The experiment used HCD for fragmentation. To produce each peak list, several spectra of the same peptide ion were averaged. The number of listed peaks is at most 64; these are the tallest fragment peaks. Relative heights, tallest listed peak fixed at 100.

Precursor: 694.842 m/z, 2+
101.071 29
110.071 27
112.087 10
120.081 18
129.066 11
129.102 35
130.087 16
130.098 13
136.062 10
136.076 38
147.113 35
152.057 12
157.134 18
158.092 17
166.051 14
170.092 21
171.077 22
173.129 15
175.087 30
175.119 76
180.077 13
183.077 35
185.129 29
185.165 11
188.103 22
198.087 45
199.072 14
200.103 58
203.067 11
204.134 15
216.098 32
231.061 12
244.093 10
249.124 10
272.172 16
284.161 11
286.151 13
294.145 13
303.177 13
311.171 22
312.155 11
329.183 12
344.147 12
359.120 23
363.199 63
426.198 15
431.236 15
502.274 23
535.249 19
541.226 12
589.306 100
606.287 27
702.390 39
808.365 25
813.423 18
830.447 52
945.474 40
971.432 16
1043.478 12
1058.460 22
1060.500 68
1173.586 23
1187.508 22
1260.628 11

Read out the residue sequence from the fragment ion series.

Neutral mass 1387.669 Da (precursor m/z 694.842, 2+).

y-ion series, C-terminus onward, starting at 19.018 (water plus a proton):
y1 175.119: +156.101 = R
y2 303.177: +128.058 = Q
y3 431.236: +128.059 = Q
y4 502.274: +71.038 = A
y5 589.306: +87.032 = S
y6 702.390: +113.084 = L/I
y7 830.447: +128.057 = Q
y8 945.474: +115.027 = D
y9 1060.500: +115.026 = maybe D
y10 1173.586: +113.086 = L/I
y11 1260.628: +87.042 = S
From the end of the y ladder to the whole peptide (MH+): 128.05 = Q

b series (read from the N-terminus; start 1.007, a proton):
b2 216.098: +215.091 = maybe N + T, or Q + S; order not shown
b3 329.183: +113.085 = L/I

Result: QSL[gap 115.026]DQLSAQQR, incomplete where a mass is shown. Mass does not tell L from I, so L stands for either.

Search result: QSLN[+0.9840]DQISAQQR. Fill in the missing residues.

N[+0.9840] accounts for the 115.026 gap (calc. 115.027).
The peptide's calculated mass is 1387.669 Da.

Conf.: confident
Peak labels: a1 101.071, Imm-R-NH3 112.087, y1-NH3 158.092, y1 175.119, a2 188.103, b2-H2O 198.087, b2-NH3 199.072, int(AQ) 200.103, int(N[+0.9840]D-CO) 203.067, b2 216.098, int(N[+0.9840]D) 231.061, int(DQ) 244.093, y2-NH3 286.151, y2 303.177, b3-H2O 311.171, b3-NH3 312.155, b3 329.183, int(LN[+0.9840]D) 344.147, int(N[+0.9840]DQ) 359.120, b4-H2O 426.198, y3 431.236, y4 502.274, b5-H2O 541.226, y5 589.306, y6 702.390, y7-NH3 813.423, y7 830.447, y8 945.474, y9-NH3 1043.478, y9 1060.500, y10 1173.586, y11 1260.628